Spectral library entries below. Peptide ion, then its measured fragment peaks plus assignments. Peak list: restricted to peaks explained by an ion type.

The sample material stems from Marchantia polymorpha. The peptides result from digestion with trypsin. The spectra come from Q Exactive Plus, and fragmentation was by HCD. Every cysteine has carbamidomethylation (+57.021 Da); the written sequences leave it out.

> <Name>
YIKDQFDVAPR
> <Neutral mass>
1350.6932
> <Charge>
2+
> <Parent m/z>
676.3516
MZ 112.087; rel 4; assignment imm R-NH3
MZ 120.080; rel 17; assignment imm F
MZ 129.111; rel 7; assignment imm R
MZ 136.076; rel 28; assignment imm Y
MZ 175.119; rel 16; assignment y1
MZ 242.187; rel 4; assignment internal IK
MZ 244.129; rel 7; assignment internal KD
MZ 249.159; rel 53; assignment a2
MZ 255.145; rel 6; assignment y2-NH3
MZ 272.170; rel 13; assignment y2
MZ 277.154; rel 12; assignment b2
MZ 343.207; rel 11; assignment y3
MZ 442.276; rel 28; assignment y4
MZ 520.276; rel 9; assignment b4
MZ 529.763; rel 6; assignment y9-NH3^2
MZ 538.278; rel 100; assignment y9^2
MZ 557.306; rel 9; assignment y5
MZ 594.820; rel 12; assignment y10^2
MZ 648.333; rel 5; assignment b5
MZ 667.837; rel 8; assignment p-NH3^2
MZ 704.371; rel 17; assignment y6
MZ 815.403; rel 6; assignment y7-NH3
MZ 832.431; rel 29; assignment y7
MZ 947.455; rel 66; assignment y8
MZ 1075.548; rel 63; assignment y9
ID confidence: 99%

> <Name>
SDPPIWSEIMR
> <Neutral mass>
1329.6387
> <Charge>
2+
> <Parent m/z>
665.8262
MZ 159.091; rel 1; assignment imm W
MZ 175.071; rel 2; assignment a2
MZ 175.118; rel 4; assignment y1
MZ 183.149; rel 7; assignment internal PI-CO
MZ 195.112; rel 2; assignment internal PP
MZ 203.066; rel 2; assignment b2
MZ 211.143; rel 4; assignment internal PI
MZ 300.118; rel 2; assignment b3
MZ 306.158; rel 1; assignment y2
MZ 308.196; rel 4; assignment internal PPI
MZ 397.171; rel 2; assignment b4
MZ 419.244; rel 2; assignment y3
MZ 516.269; rel 13; assignment y8^2
MZ 548.283; rel 1; assignment y4
MZ 564.796; rel 100; assignment y9^2
MZ 635.317; rel 7; assignment y5
MZ 821.395; rel 18; assignment y6
MZ 934.480; rel 6; assignment y7
MZ 1031.531; rel 24; assignment y8
MZ 1128.587; rel 5; assignment y9
ID confidence: 99%

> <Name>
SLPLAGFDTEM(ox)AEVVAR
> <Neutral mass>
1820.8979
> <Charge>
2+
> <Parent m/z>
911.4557
MZ 120.081; rel 4; assignment imm F
MZ 173.128; rel 12; assignment a2
MZ 175.119; rel 6; assignment y1
MZ 183.149; rel 28; assignment internal LP-CO
MZ 201.123; rel 7; assignment b2
MZ 211.144; rel 29; assignment internal LP
MZ 246.156; rel 8; assignment y2
MZ 280.165; rel 3; assignment b3-H2O
MZ 282.181; rel 25; assignment internal PLA
MZ 298.176; rel 15; assignment b3
MZ 339.202; rel 6; assignment internal PLAG
MZ 345.224; rel 9; assignment y3
MZ 383.262; rel 3; assignment a4
MZ 393.249; rel 5; assignment b4-H2O
MZ 411.260; rel 4; assignment b4
MZ 444.291; rel 7; assignment y4
MZ 454.303; rel 3; assignment a5
MZ 464.286; rel 6; assignment b5-H2O
MZ 482.298; rel 5; assignment b5
MZ 486.272; rel 6; assignment internal PLAGF
MZ 521.309; rel 3; assignment b6-H2O
MZ 573.338; rel 3; assignment y5
MZ 601.299; rel 8; assignment internal PLAGFD
MZ 644.371; rel 5; assignment y6
MZ 706.327; rel 6; assignment y13^2
MZ 727.406; rel 3; assignment y7-CH4SO
MZ 762.872; rel 4; assignment y14^2
MZ 779.397; rel 25; assignment y15-CH4SO^2
MZ 791.412; rel 4; assignment y7
MZ 802.391; rel 9; assignment y15-H2O^2
MZ 811.397; rel 100; assignment y15^2
MZ 920.453; rel 5; assignment y8
MZ 957.501; rel 6; assignment y9-CH4SO
MZ 1021.506; rel 18; assignment y9
MZ 1072.522; rel 10; assignment y10-CH4SO
MZ 1136.526; rel 20; assignment y10
MZ 1219.601; rel 5; assignment y11-CH4SO
MZ 1276.611; rel 19; assignment y12-CH4SO
MZ 1283.594; rel 11; assignment y11
MZ 1340.614; rel 40; assignment y12
MZ 1347.659; rel 13; assignment y13-CH4SO
MZ 1411.651; rel 26; assignment y13
MZ 1524.727; rel 5; assignment y14
MZ 1557.788; rel 3; assignment y15-CH4SO
MZ 1621.782; rel 5; assignment y15
ID confidence: 99%

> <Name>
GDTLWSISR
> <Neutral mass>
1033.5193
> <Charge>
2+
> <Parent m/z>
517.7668
MZ 145.060; rel 3; assignment a2
MZ 159.091; rel 13; assignment imm W
MZ 173.055; rel 5; assignment b2
MZ 175.119; rel 10; assignment y1
MZ 187.144; rel 11; assignment internal TL-CO
MZ 189.086; rel 2; assignment internal DT-CO
MZ 197.128; rel 3; assignment internal TL-H2O
MZ 199.072; rel 2; assignment internal DT-H2O
MZ 201.122; rel 2; assignment internal SI
MZ 215.138; rel 4; assignment internal TL
MZ 217.082; rel 2; assignment internal DT
MZ 245.124; rel 5; assignment y2-NH3
MZ 246.108; rel 2; assignment a3
MZ 256.092; rel 20; assignment b3-H2O
MZ 262.152; rel 7; assignment y2
MZ 272.173; rel 3; assignment internal LW-CO
MZ 274.102; rel 29; assignment b3
MZ 300.169; rel 2; assignment internal LW
MZ 316.163; rel 2; assignment y5-NH3^2
MZ 359.191; rel 4; assignment a4
MZ 369.177; rel 7; assignment b4-H2O
MZ 375.235; rel 8; assignment y3
MZ 387.188; rel 3; assignment b4
MZ 422.734; rel 3; assignment y7-H2O^2
MZ 444.254; rel 2; assignment y4-H2O
MZ 462.266; rel 48; assignment y4
MZ 573.263; rel 2; assignment b5
MZ 630.334; rel 4; assignment y5-H2O
MZ 631.322; rel 2; assignment y5-NH3
MZ 648.345; rel 100; assignment y5
MZ 761.429; rel 14; assignment y6
MZ 862.469; rel 5; assignment y7
ID confidence: 99%

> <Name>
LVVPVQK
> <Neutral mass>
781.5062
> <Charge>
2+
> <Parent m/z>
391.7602
MZ 101.071; rel 3; assignment imm Q
MZ 129.102; rel 12; assignment y1-H2O
MZ 130.086; rel 5; assignment y1-NH3
MZ 147.113; rel 12; assignment y1
MZ 169.133; rel 7; assignment internal VP-CO
MZ 171.149; rel 3; assignment internal VV-CO
MZ 185.164; rel 100; assignment a2
MZ 197.128; rel 12; assignment internal VP
MZ 199.144; rel 2; assignment internal VV
MZ 213.159; rel 66; assignment b2
MZ 228.134; rel 3; assignment internal VQ
MZ 236.150; rel 7; assignment y4^2
MZ 257.160; rel 12; assignment y2-H2O
MZ 258.144; rel 17; assignment y2-NH3
MZ 275.171; rel 22; assignment y2
MZ 285.683; rel 4; assignment y5^2
MZ 296.196; rel 2; assignment internal VVP
MZ 312.228; rel 3; assignment b3
MZ 325.186; rel 18; assignment internal PVQ
MZ 374.239; rel 6; assignment y3
MZ 424.255; rel 8; assignment internal VPVQ
MZ 453.281; rel 3; assignment y4-H2O
MZ 454.269; rel 2; assignment y4-NH3
MZ 471.292; rel 80; assignment y4
MZ 570.360; rel 67; assignment y5
MZ 669.429; rel 10; assignment y6
ID confidence: 99%